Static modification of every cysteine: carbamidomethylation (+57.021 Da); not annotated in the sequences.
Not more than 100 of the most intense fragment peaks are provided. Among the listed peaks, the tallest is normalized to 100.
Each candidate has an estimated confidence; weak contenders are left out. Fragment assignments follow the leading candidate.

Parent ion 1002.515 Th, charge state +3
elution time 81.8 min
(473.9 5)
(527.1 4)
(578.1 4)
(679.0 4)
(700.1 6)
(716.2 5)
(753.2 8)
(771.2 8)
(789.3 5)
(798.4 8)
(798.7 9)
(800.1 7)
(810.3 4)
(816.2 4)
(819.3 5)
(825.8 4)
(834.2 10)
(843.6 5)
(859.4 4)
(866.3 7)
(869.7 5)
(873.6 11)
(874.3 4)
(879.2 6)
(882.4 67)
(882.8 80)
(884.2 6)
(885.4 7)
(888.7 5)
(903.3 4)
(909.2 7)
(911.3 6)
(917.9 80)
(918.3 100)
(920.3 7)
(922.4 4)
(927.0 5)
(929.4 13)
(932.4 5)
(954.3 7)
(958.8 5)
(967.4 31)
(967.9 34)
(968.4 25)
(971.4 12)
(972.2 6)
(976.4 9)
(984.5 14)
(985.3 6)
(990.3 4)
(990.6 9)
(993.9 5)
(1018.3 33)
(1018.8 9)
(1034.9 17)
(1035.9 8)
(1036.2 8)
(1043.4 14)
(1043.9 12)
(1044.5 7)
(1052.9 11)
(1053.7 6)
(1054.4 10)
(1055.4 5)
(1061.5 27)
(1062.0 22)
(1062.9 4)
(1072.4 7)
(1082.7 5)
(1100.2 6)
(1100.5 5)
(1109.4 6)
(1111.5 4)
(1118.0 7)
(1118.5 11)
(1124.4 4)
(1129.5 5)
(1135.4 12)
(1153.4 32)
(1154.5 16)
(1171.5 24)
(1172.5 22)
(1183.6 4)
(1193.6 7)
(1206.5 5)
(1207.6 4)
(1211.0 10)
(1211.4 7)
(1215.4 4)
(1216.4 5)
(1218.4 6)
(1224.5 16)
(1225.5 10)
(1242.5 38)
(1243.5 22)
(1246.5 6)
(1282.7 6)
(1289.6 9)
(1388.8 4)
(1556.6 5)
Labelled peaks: 798.7 [y16(2+)]; 834.2 [y17(2+)]; 882.8 [y18(2+)]; 918.3 [y19(2+)]; 967.9 [y20(2+)]; 1018.3 [y21(2+)]; 1061.5 [y22(2+)]; 1118.5 [y23(2+)]; 1153.4 [y24(2+)]; 1211.0 [y25(2+)]; 1246.5 [y26(2+)]; 771.2 [b8]; 884.2 [b9]; 971.4 [b10]; 1072.4 [b11]; 1171.5 [b12]; 1242.5 [b13]; 1193.6 [y12-H2O]; 753.2 [b8-H2O]; 1054.4 [b11-H2O]; 1224.5 [b13-H2O]; 1055.4 [b11-H2O 13C]; 1172.5 [b12 13C]; 1225.5 [b13-H2O 13C]; 1243.5 [b13 13C]
Suggested sequence: LISEAADALSTVAPAPATDGEALSISQAAHK
ID confidence: fairly confident, 90%
Modified residues: none | Molecular formula: C129H213N35O47 | Cleavages seen: 11 of 30 | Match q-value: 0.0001 | Neutral mass: 3004.523 Da

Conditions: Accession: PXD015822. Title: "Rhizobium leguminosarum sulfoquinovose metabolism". Sample origin: Rhizobium cf. leguminosarum. The sample: material: whole cell lysate; treatment: sulfoquinovose. Proteins were cut into peptides with trypsin. Recorded with CID fragmentation (instrument: LTQ Orbitrap Elite). MS2 resolution: low (0.5 m/z tolerance).